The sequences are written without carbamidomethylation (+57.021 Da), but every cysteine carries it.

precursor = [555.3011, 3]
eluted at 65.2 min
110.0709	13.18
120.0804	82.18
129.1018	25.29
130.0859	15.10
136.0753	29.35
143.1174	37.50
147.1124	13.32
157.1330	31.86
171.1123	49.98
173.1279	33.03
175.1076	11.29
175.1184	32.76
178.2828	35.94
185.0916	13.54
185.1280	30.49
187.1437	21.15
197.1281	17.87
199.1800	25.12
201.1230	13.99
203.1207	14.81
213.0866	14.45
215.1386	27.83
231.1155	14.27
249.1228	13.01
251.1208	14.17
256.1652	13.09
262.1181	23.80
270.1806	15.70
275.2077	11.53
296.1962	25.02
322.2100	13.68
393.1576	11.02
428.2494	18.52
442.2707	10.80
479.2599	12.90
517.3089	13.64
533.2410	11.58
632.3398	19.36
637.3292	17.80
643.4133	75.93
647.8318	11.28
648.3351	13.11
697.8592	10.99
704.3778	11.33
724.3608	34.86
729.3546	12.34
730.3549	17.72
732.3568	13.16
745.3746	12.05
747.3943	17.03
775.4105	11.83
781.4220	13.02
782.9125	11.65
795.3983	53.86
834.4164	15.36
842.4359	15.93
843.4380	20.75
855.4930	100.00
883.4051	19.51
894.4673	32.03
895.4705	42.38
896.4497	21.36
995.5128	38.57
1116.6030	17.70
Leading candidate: VAVMFNFPDPATVKK
P(correct): 99%
Molecular formula: C78H122N18O20S | Theoretical neutral mass: 1662.8803 Da | Error: +0.7 ppm | Cleavages seen: 9 of 14 | Source protein: Lipopolysaccharide-responsive and beige-like anchor protein (LRBA, P50851) | Residues whose order the peaks leave open: N6-F7, P8-D9, P10-V13
Interpreted peaks:
ion	m/z
imm F	120.0804
y1-H2O	129.1018
y1-NH3	130.0859
a2	143.1174
y1	147.1124
b2	171.1123
b3	270.1806
y2	275.2077
y6++	322.2100
internal MFN	393.1576
y8++	428.2494
y11++	632.3398
y6	643.4133
y12++	697.8592
y13++	747.3943
y14++	782.9125
y8	855.4930
y10	1116.6030

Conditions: Biological source: Homo sapiens. Conditions of this sample: strain: U2OS; material: cells; genotype: overexpression of TMEM55B-GFP; extract: GFP immunoprecipitation, gel bands. The digesting enzyme was trypsin. Instrument: Orbitrap Fusion Lumos, HCD.